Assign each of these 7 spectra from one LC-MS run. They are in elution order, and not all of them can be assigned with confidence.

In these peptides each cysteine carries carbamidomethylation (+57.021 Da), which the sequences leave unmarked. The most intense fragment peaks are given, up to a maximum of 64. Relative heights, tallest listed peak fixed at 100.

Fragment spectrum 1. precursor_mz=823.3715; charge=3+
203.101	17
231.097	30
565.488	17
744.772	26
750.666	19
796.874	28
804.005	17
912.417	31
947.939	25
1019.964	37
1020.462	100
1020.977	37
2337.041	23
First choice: TEAQGSAGSSPTQGHASHSVEETGR
Chance of being right: 0.60
Next best: nothing close
Fragment assignments: 203.101: a_2, 231.097: b_2, 796.874: y_15++, 912.417: y_18++, 947.939: y_19++, 1019.964: y_21++

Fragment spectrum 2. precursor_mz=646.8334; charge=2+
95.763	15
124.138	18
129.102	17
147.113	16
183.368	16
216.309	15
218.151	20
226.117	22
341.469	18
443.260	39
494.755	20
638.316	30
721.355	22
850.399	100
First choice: RYSSVQEPQAK
Chance of being right: 0.90
Next best: nothing close
Fragment assignments: 129.102: y_1-H2O, 147.113: y_1, 218.151: y_2, 226.117: internal PQ, 443.260: y_4, 638.316: prec-NH3++, 721.355: b_6, 850.399: b_7

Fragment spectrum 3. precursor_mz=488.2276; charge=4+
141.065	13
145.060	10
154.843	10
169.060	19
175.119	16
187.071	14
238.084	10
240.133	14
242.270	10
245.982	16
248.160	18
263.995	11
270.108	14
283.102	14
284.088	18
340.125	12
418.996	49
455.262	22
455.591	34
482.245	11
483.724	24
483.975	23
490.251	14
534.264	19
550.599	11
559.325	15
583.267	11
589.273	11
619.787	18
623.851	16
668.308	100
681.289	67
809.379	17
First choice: QGDGEKPGDSGLKDASCTK
Chance of being right: 0.90
Next best: nothing close
Fragment assignments: 145.060: internal SG, 169.060: b_2-NH3, 187.071: internal GE, 248.160: y_2, 270.108: internal PGD, 283.102: b_3-H2O, 284.088: b_3-NH3, 340.125: b_4-H2O, 483.724: prec-H2O++++, 483.975: prec-NH3++++, 490.251: y_9++, 550.599: y_16+++, 619.787: y_12++, 668.308: y_13++, 681.289: y_6, 809.379: y_7

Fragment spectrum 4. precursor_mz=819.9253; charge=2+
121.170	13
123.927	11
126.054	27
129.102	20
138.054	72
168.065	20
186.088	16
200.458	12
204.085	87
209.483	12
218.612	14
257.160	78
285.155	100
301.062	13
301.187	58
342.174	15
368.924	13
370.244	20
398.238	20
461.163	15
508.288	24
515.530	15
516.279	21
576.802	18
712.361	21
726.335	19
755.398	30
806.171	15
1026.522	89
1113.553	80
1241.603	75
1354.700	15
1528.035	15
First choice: GAGVIGASPSSPAASGAPGK
Chance of being right: 0.90
Next best: nothing close
Fragment assignments: 129.102: y_1-H2O, 186.088: b_3, 257.160: a_4, 285.155: b_4, 301.187: y_3, 370.244: a_5, 398.238: b_5, 508.288: b_7-H2O, 516.279: y_6, 755.398: y_9, 1026.522: y_12, 1113.553: y_13, 1241.603: y_15, 1354.700: y_16

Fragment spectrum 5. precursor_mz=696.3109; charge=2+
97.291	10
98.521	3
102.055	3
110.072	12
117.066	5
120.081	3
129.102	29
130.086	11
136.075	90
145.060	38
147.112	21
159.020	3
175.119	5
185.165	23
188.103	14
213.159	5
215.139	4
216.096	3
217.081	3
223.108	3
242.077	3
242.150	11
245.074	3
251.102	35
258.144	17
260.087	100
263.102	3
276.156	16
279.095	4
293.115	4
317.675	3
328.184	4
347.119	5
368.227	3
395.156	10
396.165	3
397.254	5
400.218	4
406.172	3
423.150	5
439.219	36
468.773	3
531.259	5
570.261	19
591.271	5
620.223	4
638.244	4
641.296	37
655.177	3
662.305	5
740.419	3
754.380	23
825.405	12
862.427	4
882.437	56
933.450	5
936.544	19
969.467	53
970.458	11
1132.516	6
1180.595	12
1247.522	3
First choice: SGDYSGAIAMYEK
Chance of being right: 0.99
Next best: nothing close
Fragment assignments: 102.055: E immonium, 117.066: a_2, 129.102: y_1-H2O, 130.086: y_1-NH3, 136.075: Y immonium, 145.060: b_2, 147.112: y_1, 216.096: internal SGA, 223.108: internal YS-CO, 242.077: b_3-H2O, 242.150: internal GAI, 251.102: internal YS, 258.144: y_2-H2O, 260.087: b_3, 276.156: y_2, 279.095: internal DY, 293.115: internal YE, 395.156: a_4, 423.150: b_4, 439.219: y_3, 570.261: y_4, 620.223: b_7-H2O, 638.244: b_7, 641.296: y_5, 754.380: y_6, 825.405: y_7, 882.437: y_8, 969.467: y_9, 1132.516: y_10

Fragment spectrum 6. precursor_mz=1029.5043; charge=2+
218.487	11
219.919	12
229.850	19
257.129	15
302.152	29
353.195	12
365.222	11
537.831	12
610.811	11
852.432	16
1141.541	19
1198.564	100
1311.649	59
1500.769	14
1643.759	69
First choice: VAMIGSGMIGGTMGYLCALR
Chance of being right: 0.90
Next best: nothing close
Fragment assignments: 302.152: b_3, 852.432: y_7, 1141.541: y_10, 1198.564: y_11, 1311.649: y_12, 1643.759: y_16

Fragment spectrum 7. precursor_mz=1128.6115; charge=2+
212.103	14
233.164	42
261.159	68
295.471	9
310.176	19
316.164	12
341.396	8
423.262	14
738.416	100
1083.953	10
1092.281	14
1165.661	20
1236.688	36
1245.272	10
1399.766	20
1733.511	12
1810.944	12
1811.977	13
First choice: FLANPNSLYANSLLPAFLYK
Chance of being right: 0.90
Next best: nothing close
Fragment assignments: 212.103: internal NP, 233.164: a_2, 261.159: b_2, 310.176: y_2, 316.164: internal PAF, 423.262: y_3, 738.416: y_6, 1165.661: y_10, 1236.688: y_11, 1399.766: y_12, 1810.944: y_16

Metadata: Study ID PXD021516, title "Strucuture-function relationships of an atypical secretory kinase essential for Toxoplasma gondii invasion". The biological source of the sample is Toxoplasma gondii GT1. RON4 immunoprecipitate run into SDS-PAGE gel, in-gel trypsin digestion, nanoLC (Easy nLC 1000, C18) on Q Exactive Plus Orbitrap. The proteins had been digested by trypsin. Note that the instrument was Q Exactive Plus.